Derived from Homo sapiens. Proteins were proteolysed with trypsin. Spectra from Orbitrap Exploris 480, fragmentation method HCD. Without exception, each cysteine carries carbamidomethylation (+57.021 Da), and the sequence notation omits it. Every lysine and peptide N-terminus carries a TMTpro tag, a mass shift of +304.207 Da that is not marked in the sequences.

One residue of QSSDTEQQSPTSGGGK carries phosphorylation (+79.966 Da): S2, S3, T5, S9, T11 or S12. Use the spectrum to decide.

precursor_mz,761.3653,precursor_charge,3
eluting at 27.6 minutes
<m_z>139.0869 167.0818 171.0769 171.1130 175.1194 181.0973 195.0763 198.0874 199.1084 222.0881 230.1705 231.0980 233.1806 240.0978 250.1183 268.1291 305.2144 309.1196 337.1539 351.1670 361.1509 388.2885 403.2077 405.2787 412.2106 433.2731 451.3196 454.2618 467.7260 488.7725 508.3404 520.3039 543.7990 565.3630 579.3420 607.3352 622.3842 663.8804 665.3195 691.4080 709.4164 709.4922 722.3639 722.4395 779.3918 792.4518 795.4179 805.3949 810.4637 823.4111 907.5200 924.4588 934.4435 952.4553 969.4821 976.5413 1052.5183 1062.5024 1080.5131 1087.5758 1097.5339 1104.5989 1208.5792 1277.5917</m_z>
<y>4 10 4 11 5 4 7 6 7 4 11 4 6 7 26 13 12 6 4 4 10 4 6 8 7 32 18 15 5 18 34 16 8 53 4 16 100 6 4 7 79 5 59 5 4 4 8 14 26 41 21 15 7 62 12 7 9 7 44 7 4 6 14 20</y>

The site that agrees with y7 2+ at 454.2618, y6 at 810.4637 and y7 at 907.5200 is S9 and not T11. The ions y5 at 709.4164, y6 at 810.4637 and y7 at 907.5200 fit S9 and not S12. The site that agrees with b5 at 823.4111, b6 at 952.4553 and b7 at 1080.5131 is S9 and not T5. The modification resides on S9; written in full, QSSDTEQQS(ph)PTSGGGK.

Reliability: 99%
Peak assignments:
- 451.3196: y1
- 508.3404: y2
- 565.3630: y3
- 622.3842: y4
- 709.4164: y5
- 810.4637: y6
- 907.5200: y7
- 454.2618: y7 2+
- 433.2731: b1
- 520.3039: b2
- 607.3352: b3
- 722.3639: b4
- 823.4111: b5
- 952.4553: b6
- 1080.5131: b7
- 1208.5792: b8
- 691.4080: y5-H2O
- 792.4518: y6-H2O
- 976.5413: y8-H3PO4
- 488.7725: y8-H3PO4 2+
- 1104.5989: y9-H3PO4
- 805.3949: b5-H2O
- 934.4435: b6-H2O
- 1062.5024: b7-H2O
- 1277.5917: b9-H3PO4
- 405.2787: a1
- 579.3420: a3
- 795.4179: a5
- 924.4588: a6
- 1052.5183: a7
- 171.1130: int(PT-CO)
- 181.0973: int(PT-H2O)
- 199.1084: int(PT)
- 231.0980: int(TE)
- 305.2144: cleaved tag